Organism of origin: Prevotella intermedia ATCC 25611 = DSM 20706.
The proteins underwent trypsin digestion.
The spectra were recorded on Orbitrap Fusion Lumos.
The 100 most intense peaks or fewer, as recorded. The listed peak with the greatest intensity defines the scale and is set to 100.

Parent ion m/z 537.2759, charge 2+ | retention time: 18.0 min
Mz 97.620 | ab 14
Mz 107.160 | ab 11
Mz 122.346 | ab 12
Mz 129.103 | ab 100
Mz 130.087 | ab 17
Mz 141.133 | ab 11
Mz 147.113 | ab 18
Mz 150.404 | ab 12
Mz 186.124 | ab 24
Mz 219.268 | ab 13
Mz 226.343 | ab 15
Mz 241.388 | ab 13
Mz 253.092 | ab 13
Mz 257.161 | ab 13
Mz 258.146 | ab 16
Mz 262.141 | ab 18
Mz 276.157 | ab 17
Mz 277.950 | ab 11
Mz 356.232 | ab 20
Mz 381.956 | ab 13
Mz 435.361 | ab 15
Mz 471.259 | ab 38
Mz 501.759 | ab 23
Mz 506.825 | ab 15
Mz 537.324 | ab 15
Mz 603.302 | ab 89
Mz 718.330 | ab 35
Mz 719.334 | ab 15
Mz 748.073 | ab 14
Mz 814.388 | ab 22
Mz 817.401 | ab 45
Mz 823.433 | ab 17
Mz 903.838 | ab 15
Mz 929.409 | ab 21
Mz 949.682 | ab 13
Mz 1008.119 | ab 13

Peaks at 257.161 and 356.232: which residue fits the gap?
Here the gap is 99.071, a match for valine (V) with its residue mass of 99.068.

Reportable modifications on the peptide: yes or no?
No, there is none to report.

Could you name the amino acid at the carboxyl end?
K, that is, lysine.

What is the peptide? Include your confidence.
AGKVDPTEEK
P(correct): 99%

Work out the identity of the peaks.
- 129.103: y1-H2O
- 130.087: y1-NH3
- 147.113: y1
- 186.124: internal-GK
- 257.161: b3
- 258.146: y2-H2O
- 276.157: y2
- 356.232: b4
- 471.259: b5
- 501.759: y9++
- 603.302: y5
- 718.330: y6
- 719.334: y6 isotope
- 817.401: y7

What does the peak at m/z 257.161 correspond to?
m/z 257.161, ion b3, the first 3 residues (AGK), charge 1+.

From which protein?
Probable zinc protease pqqL (PI172_0425, A0AAD1BGP7), residues 473 to 482 (shared; other genes: 13).